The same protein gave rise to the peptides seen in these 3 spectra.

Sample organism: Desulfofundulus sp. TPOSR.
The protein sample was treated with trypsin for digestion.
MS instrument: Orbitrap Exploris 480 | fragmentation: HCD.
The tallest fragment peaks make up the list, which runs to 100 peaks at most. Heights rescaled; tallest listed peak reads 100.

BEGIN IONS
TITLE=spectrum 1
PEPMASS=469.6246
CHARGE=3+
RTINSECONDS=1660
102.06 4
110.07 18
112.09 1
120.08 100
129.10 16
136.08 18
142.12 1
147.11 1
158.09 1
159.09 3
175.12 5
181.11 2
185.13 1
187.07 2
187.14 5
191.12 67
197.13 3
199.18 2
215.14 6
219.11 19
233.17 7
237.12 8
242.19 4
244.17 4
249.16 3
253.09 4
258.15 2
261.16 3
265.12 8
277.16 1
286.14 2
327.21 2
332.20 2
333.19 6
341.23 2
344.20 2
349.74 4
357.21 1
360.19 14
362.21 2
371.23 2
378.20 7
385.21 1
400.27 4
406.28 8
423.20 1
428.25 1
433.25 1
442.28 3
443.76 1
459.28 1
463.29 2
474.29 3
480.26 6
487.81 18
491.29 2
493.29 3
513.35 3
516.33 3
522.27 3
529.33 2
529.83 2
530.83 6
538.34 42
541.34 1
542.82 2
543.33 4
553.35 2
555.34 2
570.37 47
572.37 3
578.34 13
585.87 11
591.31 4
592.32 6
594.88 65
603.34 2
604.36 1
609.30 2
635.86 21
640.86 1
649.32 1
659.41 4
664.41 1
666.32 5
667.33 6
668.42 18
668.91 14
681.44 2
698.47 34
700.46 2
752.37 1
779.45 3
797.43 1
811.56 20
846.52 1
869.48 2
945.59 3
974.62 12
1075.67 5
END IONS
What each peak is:
* 147.11 = y1 +K
* 244.17 = y2 +P
* 400.27 = y3 +R
* 513.35 = y4 +L
* 570.37 = y5 +G
* 698.47 = y6 +K
* 349.74 = y6^2+
* 811.56 = y7 +L
* 406.28 = y7^2+
* 974.62 = y8 +Y
* 487.81 = y8^2+
* 1075.67 = y9 +T
* 538.34 = y9^2+
* 594.88 = y10^2+ +L
* 219.11 = b2 +AF
* 332.20 = b3 +L
* 129.10 = y1-H2O
* 553.35 = y5-NH3
* 681.44 = y6-NH3
* 341.23 = y6-NH3^2+
* 529.33 = y9-H2O^2+
* 529.83 = y9-NH3^2+
* 585.87 = y10-H2O^2+
* 659.41 = y11-H2O^2+
* 191.12 = a2
* 187.14 = int. LT-CO
* 197.13 = int. LT-H2O
* 215.14 = int. LT
* 233.17 = int. FL-CO
* 237.12 = int. TY-CO
* 242.19 = int. LK
* 249.16 = int. YL-CO
* 261.16 = int. FL
* 265.12 = int. TY
* 277.16 = int. YL
* 327.21 = int. GLR
* 344.20 = int. FLT-H2O
* 360.19 = int. LTY-H2O
* 362.21 = int. FLT
* 378.20 = int. LTY
* 491.29 = int. LTYL
* 112.09 = R-NH3 immonium
* 120.08 = F immonium
* 136.08 = Y immonium
Possible identities:
- AFLTYLKGLRPK - 0.99

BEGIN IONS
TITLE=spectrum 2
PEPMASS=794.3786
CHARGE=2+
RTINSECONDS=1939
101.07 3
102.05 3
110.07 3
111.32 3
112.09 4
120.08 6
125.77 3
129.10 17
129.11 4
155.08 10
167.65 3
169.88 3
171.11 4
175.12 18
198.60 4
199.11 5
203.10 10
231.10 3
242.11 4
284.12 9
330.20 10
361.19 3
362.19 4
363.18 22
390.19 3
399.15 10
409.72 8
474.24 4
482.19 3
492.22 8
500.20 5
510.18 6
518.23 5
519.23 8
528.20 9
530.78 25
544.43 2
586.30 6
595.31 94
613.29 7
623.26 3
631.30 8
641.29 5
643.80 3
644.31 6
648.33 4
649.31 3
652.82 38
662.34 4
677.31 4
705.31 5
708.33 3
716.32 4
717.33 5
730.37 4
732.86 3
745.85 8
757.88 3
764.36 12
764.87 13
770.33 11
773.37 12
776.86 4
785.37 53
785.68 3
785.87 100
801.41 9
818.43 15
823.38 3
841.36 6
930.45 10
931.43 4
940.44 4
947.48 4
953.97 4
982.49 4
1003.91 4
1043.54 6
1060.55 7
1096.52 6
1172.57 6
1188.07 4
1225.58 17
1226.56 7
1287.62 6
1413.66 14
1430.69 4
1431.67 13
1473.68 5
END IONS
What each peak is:
* 175.12 = y1 +R
* 363.18 = y3 +MG
* 492.22 = y4 +E
* 648.33 = y5 +R
* 818.43 = y7 +AV
* 409.72 = y7^2+
* 947.48 = y8 +E
* 474.24 = y8^2+
* 1060.55 = y9 +L
* 530.78 = y9^2+
* 595.31 = y10^2+ +E
* 652.82 = y11^2+ +D
* 717.33 = y12^2+ +E
* 745.85 = y13^2+ +G
* 155.08 = b2 +PG
* 284.12 = b3 +E
* 399.15 = b4 +D
* 528.20 = b5 +E
* 641.29 = b6 +L
* 770.33 = b7 +E
* 841.36 = b8 +A
* 940.44 = b9 +V
* 1096.52 = b10 +R
* 1225.58 = b11 +E
* 613.29 = b11^2+
* 1413.66 = b13 +MG
* 631.30 = y5-NH3
* 730.37 = y6-NH3
* 801.41 = y7-NH3
* 930.45 = y8-NH3
* 1043.54 = y9-NH3
* 1172.57 = y10-NH3
* 586.30 = y10-H2O^2+
* 1287.62 = y11-NH3
* 644.31 = y11-NH3^2+
* 708.33 = y12-H2O^2+
* 1473.68 = y13-NH3
* 510.18 = b5-H2O
* 623.26 = b6-H2O
* 500.20 = a5
* 785.37 = prec-H2O^2+
* 785.87 = prec-NH3^2+
* 171.11 = int. AV
* 102.05 = E immonium
* 112.09 = R-NH3 immonium
* 129.11 = R immonium
Possible identities:
- PGEDELEAVREMGR - 0.99

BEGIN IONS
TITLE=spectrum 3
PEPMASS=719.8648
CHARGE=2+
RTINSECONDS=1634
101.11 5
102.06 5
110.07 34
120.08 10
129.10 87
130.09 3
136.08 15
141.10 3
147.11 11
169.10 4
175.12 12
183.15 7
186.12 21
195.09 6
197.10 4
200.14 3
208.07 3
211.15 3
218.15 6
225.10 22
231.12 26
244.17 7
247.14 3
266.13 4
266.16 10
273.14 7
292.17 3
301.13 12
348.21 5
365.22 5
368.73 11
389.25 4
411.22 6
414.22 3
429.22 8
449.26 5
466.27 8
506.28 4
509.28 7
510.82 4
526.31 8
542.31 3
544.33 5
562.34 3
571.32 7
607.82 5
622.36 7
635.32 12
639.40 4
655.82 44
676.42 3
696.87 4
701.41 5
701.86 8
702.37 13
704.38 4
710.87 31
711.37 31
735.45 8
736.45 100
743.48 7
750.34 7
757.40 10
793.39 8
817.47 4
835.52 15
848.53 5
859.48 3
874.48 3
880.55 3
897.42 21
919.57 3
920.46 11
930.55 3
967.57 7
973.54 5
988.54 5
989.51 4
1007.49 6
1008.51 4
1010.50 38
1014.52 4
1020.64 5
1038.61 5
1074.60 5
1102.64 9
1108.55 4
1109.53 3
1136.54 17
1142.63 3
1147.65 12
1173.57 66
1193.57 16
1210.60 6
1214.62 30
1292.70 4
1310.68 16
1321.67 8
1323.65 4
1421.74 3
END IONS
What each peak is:
* 175.12 = y1 +R
* 506.28 = y4 +MLS
* 635.32 = y5 +E
* 750.34 = y6 +D
* 897.42 = y7 +F
* 1010.50 = y8 +L
* 1173.57 = y9 +Y
* 655.82 = y10^2+ +H
* 266.16 = b2 +KH
* 429.22 = b3 +Y
* 542.31 = b4 +L
* 411.22 = b3-H2O
* 101.11 = a1
* 710.87 = prec-H2O^2+
* 414.22 = int. HYL
* 102.06 = E immonium
* 110.07 = H immonium
* 120.08 = F immonium
* 136.08 = Y immonium
* 711.37 = prec-H2O^2+ isotope
Possible identities:
- KHYLFDEMLSR - 0.99

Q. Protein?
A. Flavorubredoxin (SAMN02745219_01640, A0A1M6G5M6, Desulfofundulus thermosubterraneus).

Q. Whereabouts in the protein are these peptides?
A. KHYLFDEMLSR (51-61), AFLTYLKGLRPK (318-329), PGEDELEAVREMGR (371-384).

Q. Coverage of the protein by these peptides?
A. The covered part amounts to 37 of 390 residues (9%).